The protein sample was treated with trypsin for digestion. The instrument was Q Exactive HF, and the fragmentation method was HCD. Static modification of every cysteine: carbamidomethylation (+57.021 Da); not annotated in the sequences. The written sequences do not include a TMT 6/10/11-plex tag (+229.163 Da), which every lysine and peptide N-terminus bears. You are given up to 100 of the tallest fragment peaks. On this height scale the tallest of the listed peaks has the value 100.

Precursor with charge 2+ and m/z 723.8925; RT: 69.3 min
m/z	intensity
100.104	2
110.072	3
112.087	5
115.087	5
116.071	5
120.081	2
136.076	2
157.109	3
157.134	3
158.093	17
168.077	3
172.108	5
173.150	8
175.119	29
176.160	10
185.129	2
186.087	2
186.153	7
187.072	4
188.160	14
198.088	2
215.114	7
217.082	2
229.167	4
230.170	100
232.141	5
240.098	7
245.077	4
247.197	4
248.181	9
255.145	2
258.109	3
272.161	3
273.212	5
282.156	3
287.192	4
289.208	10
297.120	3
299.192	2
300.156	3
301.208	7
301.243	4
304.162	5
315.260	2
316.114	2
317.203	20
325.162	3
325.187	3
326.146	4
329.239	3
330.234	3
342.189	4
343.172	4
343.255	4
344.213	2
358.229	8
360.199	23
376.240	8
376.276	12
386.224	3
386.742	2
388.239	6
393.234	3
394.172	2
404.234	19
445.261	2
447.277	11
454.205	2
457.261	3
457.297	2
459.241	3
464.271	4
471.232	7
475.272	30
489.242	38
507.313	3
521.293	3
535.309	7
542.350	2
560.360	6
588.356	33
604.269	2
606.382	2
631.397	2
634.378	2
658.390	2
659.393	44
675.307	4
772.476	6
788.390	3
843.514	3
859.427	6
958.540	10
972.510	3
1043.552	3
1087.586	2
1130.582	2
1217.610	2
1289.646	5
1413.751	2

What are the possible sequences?
SSALAIADEQGR (secure, 99%)

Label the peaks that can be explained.
175.119 [y1 +R], 232.141 [y2 +G], 360.199 [y3 +Q], 489.242 [y4 +E], 604.269 [y5 +D], 675.307 [y6 +A], 788.390 [y7 +I], 859.427 [y8 +A], 972.510 [y9 +L], 1043.552 [y10 +A], 1130.582 [y11 +S], 317.203 [b1 +S], 404.234 [b2 +S], 475.272 [b3 +A], 588.356 [b4 +L], 659.393 [b5 +A], 772.476 [b6 +I], 843.514 [b7 +A], 958.540 [b8 +D], 1087.586 [b9 +E], 157.109 [y1-H2O], 158.093 [y1-NH3], 215.114 [y2-NH3], 342.189 [y3-H2O], 343.172 [y3-NH3], 471.232 [y4-H2O], 386.224 [b2-H2O], 457.261 [b3-H2O], 289.208 [a1], 376.240 [a2], 447.277 [a3], 560.360 [a4], 631.397 [a5], 157.134 [int(AL-CO)], 185.129 [int(AL)], 186.087 [int(QG)], 187.072 [int(AD)], 217.082 [int(DE-CO)], 240.098 [int(EQ-H2O)], 245.077 [int(DE)], 258.109 [int(EQ)], 272.161 [int(SAL)], 300.156 [int(IAD)], 316.114 [int(ADE)], 112.087 [imm R-NH3], 230.170 [cleaved tag]